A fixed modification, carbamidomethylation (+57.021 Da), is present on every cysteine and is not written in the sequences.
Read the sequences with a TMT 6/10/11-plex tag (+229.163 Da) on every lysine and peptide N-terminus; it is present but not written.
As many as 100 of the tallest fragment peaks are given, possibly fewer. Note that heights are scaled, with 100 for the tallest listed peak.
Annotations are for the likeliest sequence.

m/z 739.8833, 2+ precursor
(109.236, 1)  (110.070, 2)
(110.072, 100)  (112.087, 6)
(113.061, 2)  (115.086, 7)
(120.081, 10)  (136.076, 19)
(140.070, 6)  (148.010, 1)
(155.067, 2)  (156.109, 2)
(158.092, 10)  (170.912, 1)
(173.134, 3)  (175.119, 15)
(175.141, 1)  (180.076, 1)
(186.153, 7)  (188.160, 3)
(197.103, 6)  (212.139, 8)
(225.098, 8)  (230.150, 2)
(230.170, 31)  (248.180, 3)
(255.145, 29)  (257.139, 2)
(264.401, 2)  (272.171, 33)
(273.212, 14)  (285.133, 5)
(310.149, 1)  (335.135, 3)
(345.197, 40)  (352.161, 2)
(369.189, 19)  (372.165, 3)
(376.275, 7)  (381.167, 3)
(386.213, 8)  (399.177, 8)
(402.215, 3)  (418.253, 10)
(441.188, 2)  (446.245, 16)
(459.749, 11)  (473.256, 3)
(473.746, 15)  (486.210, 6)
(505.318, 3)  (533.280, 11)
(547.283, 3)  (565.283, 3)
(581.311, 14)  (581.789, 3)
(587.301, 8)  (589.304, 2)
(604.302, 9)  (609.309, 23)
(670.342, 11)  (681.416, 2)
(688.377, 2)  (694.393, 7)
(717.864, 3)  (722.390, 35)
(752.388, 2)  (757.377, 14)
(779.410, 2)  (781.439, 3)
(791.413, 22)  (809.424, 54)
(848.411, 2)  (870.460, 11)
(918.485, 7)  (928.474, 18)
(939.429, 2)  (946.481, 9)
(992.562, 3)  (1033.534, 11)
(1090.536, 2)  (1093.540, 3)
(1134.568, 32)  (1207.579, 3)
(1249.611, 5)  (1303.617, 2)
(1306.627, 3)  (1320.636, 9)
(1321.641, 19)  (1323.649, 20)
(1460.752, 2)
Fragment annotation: [(175.119, "y1 +R"), (272.171, "y2 +P"), (386.213, "y3 +N"), (533.280, "y4 +F"), (670.342, "y5 +H"), (757.377, "y6 +S"), (870.460, "y7 +L"), (1033.534, "y8 +Y"), (1134.568, "y9 +T"), (345.197, "b1 +D"), (446.245, "b2 +T"), (609.309, "b3 +Y"), (722.390, "b4 +L"), (809.424, "b5 +S"), (946.481, "b6 +H"), (473.746, "b6++"), (1093.540, "b7 +F"), (547.283, "b7++"), (1207.579, "b8 +N"), (604.302, "b8++"), (158.092, "y1-NH3"), (255.145, "y2-NH3"), (369.189, "y3-NH3"), (791.413, "b5-H2O"), (928.474, "b6-H2O"), (418.253, "a2"), (581.311, "a3"), (694.393, "a4"), (918.485, "a6"), (197.103, "internal-SH-CO"), (225.098, "internal-SH"), (257.139, "internal-HF-CO"), (285.133, "internal-HF"), (372.165, "internal-SHF"), (399.177, "internal-HFN"), (486.210, "internal-SHFN"), (110.072, "immonium H"), (112.087, "immonium R-NH3"), (120.081, "immonium F"), (136.076, "immonium Y"), (230.170, "intact tag")]
Hits:
* DTYLSHFNPR (prob. 0.99)
Calculated mass: 1477.7517 Da
Bonds covered: 9 of 9
Precursor neutral mass: 1477.752 Da
Residues the ladder does not order: none

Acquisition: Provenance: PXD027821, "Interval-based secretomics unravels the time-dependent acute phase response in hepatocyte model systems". Derived from Homo sapiens. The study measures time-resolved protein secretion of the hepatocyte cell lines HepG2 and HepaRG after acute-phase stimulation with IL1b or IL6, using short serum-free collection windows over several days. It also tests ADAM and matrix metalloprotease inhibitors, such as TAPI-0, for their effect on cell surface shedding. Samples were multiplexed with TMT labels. Recorded for this sample: material: secretome (cell culture supernatant). The protein sample was treated with trypsin for digestion. Tandem mass spectra were obtained on Q Exactive.